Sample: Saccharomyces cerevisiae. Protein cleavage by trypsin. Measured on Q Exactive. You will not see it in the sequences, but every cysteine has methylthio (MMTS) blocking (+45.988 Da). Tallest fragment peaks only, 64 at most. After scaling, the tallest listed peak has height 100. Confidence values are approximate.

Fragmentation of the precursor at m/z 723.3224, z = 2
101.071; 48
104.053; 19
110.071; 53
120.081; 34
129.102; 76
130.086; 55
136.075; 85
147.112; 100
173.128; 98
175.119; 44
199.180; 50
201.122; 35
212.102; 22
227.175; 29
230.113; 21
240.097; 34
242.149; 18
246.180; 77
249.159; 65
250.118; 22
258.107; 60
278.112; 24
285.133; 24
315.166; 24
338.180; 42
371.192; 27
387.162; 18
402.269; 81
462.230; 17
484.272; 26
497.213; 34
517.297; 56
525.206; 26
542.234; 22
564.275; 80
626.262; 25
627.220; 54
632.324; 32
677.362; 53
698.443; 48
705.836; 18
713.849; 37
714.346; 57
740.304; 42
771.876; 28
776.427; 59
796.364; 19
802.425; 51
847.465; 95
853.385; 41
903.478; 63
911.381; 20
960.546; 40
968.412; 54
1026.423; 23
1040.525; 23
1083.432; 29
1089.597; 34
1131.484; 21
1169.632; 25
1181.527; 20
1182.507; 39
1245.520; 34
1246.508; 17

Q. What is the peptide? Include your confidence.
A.
  SINYDLLSTCDR - confident

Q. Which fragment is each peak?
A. imm Y 136.08 | a2 173.13 | y1 175.12 | b2 201.12 | b3 315.17 | y5 627.22 | y6 740.30 | y7 853.39 | y8 968.41 | y9 1131.48 | y10 1245.52
Looks chimeric with: LLQELAVIPEYR [z=2] - b2 227.18 | y2 338.18 | b4 484.27 | y4 564.28 | y5 677.36 | y6 776.43 | y7 847.47 | y8 960.55 | y9 1089.60